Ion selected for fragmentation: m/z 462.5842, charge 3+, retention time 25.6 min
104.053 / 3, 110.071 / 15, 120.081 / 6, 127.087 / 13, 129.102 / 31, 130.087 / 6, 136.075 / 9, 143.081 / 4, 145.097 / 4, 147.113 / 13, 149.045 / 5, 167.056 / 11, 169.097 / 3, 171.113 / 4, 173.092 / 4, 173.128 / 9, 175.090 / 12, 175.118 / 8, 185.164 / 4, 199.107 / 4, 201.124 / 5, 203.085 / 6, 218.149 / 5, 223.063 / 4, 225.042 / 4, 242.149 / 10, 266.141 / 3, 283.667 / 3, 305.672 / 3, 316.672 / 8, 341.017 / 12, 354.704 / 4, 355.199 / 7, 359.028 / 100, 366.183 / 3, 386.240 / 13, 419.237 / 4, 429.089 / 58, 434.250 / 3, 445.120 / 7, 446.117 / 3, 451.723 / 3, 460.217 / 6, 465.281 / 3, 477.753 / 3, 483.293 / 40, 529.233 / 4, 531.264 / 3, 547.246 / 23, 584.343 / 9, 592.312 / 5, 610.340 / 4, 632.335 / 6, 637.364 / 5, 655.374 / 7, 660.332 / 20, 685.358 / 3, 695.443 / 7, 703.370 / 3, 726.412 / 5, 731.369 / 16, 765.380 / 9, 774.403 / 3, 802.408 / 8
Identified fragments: 147.11: y1, 218.15: y2, 145.10: y3^2+, 386.24: y4, 483.29: y5, 242.15: y5^2+, 584.34: y6, 655.37: y7, 726.41: y8, 460.22: b4, 547.25: b5, 660.33: b6, 731.37: b7, 366.18: b7^2+, 802.41: b8, 129.10: y1-H2O, 130.09: y1-NH3, 201.12: y2-NH3, 283.67: y6-H2O^2+, 637.36: y7-H2O, 354.70: y8-H2O^2+, 355.20: y8-NH3^2+, 529.23: b5-H2O, 632.34: a6, 703.37: a7
Peptide: SRTDSLAATPPAAK, probability 99%
Modifications: none | Molecular formula: C58H100N18O21 | Theoretical neutral mass: 1384.7310 Da | Explained intensity: 41% | Cleavages seen: 10 of 13 | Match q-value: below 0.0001 | Protein's organism: Homo sapiens | Measured neutral mass: 1384.731 Da | Stretches of unproven order: S1-D4

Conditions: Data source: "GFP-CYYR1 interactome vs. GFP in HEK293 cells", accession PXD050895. Sample: Homo sapiens. The sample: strain: HEK293; material: cell lysate; extract: GFP-Trap affinity pull-down. Digestion was done with trypsin. Measured on Q Exactive HF-X (HCD).